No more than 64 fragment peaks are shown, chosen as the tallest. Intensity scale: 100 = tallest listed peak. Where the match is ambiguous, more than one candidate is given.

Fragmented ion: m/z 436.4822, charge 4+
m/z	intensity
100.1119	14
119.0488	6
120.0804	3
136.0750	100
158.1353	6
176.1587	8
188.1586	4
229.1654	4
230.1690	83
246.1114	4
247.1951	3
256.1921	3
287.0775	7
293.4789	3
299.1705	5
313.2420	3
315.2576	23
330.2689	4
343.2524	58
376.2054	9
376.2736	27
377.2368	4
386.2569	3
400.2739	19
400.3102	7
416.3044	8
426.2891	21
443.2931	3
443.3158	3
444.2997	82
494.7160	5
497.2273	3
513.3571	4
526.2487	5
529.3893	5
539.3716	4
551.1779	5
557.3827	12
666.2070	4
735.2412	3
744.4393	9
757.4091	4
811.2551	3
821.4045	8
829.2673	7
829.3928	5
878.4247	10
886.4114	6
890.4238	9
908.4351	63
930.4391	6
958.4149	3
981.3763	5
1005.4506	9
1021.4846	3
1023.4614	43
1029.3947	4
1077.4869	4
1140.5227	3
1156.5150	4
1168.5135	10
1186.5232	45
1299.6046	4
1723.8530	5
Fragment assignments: nothing assigned
Best match: no confident match

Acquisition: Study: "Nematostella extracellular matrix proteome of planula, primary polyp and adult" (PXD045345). Organism(s): Nematostella vectensis. Experimental condition: material: decellularized mesoglea (extracellular matrix). Digested with trypsin. Instrument = Q Exactive.